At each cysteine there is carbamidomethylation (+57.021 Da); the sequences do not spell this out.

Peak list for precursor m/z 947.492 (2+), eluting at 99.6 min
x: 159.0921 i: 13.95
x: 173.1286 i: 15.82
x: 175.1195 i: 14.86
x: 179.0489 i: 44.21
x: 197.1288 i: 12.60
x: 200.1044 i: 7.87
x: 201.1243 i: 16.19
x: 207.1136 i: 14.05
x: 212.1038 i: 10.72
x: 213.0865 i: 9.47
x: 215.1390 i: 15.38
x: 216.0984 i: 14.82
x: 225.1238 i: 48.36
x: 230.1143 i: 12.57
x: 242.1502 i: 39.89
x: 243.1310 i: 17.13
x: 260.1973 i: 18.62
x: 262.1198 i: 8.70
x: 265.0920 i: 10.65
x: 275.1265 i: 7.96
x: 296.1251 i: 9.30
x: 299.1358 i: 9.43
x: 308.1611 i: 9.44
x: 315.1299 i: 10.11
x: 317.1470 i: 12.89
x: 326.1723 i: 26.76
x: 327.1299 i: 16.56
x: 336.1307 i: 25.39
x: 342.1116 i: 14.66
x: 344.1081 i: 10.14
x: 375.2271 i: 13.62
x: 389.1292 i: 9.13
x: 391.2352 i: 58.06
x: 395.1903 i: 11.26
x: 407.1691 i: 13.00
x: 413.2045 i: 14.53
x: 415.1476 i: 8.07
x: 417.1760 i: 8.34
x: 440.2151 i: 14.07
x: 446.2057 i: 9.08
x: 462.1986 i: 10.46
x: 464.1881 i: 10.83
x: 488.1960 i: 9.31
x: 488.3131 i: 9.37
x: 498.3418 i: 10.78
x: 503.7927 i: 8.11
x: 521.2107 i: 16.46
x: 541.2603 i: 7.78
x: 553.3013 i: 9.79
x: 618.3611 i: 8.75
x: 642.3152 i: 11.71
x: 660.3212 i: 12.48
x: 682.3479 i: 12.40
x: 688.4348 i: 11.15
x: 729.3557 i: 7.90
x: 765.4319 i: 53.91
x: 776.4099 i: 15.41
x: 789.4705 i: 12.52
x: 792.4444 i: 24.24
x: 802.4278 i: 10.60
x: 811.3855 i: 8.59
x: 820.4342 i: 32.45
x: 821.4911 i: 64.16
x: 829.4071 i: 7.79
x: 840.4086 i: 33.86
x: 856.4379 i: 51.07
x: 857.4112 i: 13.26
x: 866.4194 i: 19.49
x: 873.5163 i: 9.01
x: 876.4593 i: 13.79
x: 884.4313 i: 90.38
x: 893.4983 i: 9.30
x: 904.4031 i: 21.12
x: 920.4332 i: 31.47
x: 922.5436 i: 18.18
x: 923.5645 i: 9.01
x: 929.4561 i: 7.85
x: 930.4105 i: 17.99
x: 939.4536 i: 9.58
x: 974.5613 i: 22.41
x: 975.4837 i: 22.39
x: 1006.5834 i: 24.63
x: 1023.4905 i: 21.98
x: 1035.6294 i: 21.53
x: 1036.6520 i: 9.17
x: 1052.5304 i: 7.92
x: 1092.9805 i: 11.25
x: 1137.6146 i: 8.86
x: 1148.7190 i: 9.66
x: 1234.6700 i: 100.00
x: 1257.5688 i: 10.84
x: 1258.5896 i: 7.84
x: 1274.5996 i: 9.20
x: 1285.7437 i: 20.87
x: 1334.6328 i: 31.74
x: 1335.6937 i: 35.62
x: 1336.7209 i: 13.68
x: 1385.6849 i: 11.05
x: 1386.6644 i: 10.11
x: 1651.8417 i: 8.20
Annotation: y2 +LK = 260.20, y3 +D = 375.23, y4 +L = 488.31, y6 +SL = 688.43, y7 +T = 789.47, y9 +GQ = 974.56, y10 +Y = 1137.61, y11 +P = 1234.67, y12 +T = 1335.69, y15 +TSQ = 1651.84, b2 +[Acetyl]-LS = 243.13, b6 = 660.32, b8 +PY = 920.43, b2-H2O = 225.12, b3-H2O = 326.17, b4-H2O = 413.20, b5-H2O = 541.26, b6-H2O = 642.32, a2 = 215.14, int(TSQ-H2O) = 299.14, int(TSQ) = 317.15, int(PYGQ) = 446.21
Candidates, best first:
- [Acetyl]-LSTSQTPYGQTSLLDLK - 0.85
Mods: acetylation on the N-terminus
Calculated mass: 1892.9731 Da
Explained intensity: 25%
Species: Bombyx mori
Order taken from the database: L1-S2, T3-Q5, G9-Q10, S12-L13, L16-K17

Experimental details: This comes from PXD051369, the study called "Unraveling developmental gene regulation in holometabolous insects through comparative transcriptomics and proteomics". Taxonomy: Bombyx mori. Sample details: material: whole animal; time: egg, freshly laid (white); stage: egg. The digestion used trypsin. MS2 spectra: HCD, acquired on Orbitrap Exploris 480.